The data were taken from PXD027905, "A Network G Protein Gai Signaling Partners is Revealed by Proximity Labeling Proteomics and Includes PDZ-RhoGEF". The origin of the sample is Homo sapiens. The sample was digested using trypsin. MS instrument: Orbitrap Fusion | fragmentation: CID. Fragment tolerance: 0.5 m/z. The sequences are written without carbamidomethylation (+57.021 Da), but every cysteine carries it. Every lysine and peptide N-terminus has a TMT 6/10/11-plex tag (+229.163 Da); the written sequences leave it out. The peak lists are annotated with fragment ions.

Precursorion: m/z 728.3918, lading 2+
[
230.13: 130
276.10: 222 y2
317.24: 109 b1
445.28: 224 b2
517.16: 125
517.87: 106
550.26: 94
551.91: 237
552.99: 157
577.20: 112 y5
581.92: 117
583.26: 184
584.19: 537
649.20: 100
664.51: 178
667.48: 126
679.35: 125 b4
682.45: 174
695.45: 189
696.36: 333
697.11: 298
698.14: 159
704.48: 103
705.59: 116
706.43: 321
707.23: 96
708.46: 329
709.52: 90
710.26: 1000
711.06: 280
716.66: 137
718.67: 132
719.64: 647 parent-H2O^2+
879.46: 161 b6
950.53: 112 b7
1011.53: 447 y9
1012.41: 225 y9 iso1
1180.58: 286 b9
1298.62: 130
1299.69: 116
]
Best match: SQPHSLATETR (confidence 99%)
Formula: C58[13C]4H103N18[15N]O21 | Monoisotopic mass: 1454.7680 Da | Error: +0.7 ppm | Explained intensity: 30% | Bond coverage: 6 of 10 | Source protein: Sickle tail protein homolog (KIAA1217, Q5T5P2) | Location: 1521-1531 | Observed mass: 1454.769 Da